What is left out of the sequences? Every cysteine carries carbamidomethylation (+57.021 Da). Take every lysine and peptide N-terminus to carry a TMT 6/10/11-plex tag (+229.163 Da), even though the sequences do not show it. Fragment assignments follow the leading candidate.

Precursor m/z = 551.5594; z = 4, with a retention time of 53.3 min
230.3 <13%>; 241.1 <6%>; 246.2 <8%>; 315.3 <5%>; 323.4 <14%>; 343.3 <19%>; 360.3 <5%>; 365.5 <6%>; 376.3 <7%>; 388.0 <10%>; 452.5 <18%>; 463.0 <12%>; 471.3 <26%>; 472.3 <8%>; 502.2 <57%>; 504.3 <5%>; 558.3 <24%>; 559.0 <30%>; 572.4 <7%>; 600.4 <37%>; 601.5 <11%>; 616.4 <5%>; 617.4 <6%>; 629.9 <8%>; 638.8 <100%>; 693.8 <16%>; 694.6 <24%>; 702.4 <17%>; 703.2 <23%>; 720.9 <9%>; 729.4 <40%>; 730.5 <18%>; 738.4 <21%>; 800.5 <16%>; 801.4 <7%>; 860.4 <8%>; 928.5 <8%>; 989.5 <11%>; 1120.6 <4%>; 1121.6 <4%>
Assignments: 315.3 a1; 323.4 y3++; 343.3 b1; 376.3 y1; 388.0 y4++; 452.5 y5++; 463.0 y9-H2O+++ or y9-NH3+++; 471.3 b2; 472.3 b2 isotope; 502.2 y6++; 558.3 y7++; 572.4 a3; 600.4 b3; 638.8 y8++; 702.4 y9++; 729.4 b4; 730.5 b4 isotope; 738.4 y10++; 800.5 b5; 801.4 b5 isotope; 928.5 b6
Top hit: IQEEAQCLVEELRK [very strong]
Modified residues: only the fixed ones | Calculated monoisotopic mass: 2202.2084 Da | Precursor mass error: +0.0 ppm | Share of listed intensity explained: 70% | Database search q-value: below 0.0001 | Source protein: Cytochrome P450 2B10 (Cyp2b10, P12791)

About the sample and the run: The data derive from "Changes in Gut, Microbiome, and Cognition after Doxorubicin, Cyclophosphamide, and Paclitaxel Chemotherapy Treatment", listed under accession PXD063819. Source organism: Mus musculus. Digest: trypsin. The mass spectrometer was Orbitrap Eclipse. Expect fragment mass errors of up to 0.5 m/z.